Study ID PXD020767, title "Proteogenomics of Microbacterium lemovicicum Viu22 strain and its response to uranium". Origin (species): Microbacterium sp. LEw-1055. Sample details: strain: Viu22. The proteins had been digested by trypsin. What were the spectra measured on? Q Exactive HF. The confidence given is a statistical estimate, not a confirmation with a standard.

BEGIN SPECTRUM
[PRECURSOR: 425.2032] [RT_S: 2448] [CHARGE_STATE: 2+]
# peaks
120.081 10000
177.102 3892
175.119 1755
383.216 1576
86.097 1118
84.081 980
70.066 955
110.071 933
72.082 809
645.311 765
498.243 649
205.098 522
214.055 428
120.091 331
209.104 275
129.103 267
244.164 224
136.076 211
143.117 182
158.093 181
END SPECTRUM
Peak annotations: 110.071 [imm(H)], 120.081 [imm(F)], 158.093 [y1-NH3+], 175.119 [y1+], 177.102 [a2+], 205.098 [b2+], 209.104 [internal AH], 383.216 [y3+], 498.243 [y4+], 645.311 [y5+]
ID: GFFDAHR (secure)
Formula: C39H52N12O10
Calculated monoisotopic mass: 848.3929 Da
Error: -1.3 ppm
Matched intensity: 79%
Bond coverage: 4 of 6
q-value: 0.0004
Observed mass: 848.392 Da
Stretches of unproven order: G1-F2, A5-H6